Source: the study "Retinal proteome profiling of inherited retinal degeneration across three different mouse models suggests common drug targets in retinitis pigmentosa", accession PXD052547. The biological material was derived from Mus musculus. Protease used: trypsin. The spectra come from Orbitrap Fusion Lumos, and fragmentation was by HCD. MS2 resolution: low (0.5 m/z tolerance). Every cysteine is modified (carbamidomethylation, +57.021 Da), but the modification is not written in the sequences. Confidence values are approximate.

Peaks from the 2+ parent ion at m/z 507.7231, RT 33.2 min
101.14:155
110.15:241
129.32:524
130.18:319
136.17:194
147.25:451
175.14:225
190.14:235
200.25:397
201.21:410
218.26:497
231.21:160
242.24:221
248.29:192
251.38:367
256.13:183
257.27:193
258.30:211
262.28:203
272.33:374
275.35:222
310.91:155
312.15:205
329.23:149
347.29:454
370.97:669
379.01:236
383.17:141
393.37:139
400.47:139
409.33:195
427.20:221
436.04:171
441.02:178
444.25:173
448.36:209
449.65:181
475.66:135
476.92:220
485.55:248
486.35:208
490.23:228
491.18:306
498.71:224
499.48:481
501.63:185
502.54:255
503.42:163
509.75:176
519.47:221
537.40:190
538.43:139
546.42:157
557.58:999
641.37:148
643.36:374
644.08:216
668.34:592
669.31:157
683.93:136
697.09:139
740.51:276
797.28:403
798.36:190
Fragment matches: 129.32 [y1-H2O+], 136.17 [imm(Y)], 147.25 [y1+], 190.14 [a2+], 200.25 [b2-H2O+], 218.26 [b2+], 257.27 [y2-H2O+], 258.30 [y2-NH3+], 275.35 [y2+], 329.23 [b3-H2O+], 347.29 [b3+], 498.71 [parent-H2O++], 537.40 [y4+], 641.37 [b5+], 668.34 [y5+], 669.31 [y5+ 13C], 740.51 [b6+], 797.28 [y6+], 798.36 [y6+ 13C]
Sequence: GCEMYVQK
Probability: 99%
Modified residues: only the fixed ones; Chemical formula: C42H67N11O14S2; Monoisotopic mass: 1013.4310 Da; Error: +0.6 ppm; Matched intensity: 34%; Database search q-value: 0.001; From protein: cAMP-dependent protein kinase type I-beta regulatory subunit (Prkar1b, P12849); Residues: 17-24; Species: Mus musculus; Residues the ladder does not order: G1-C2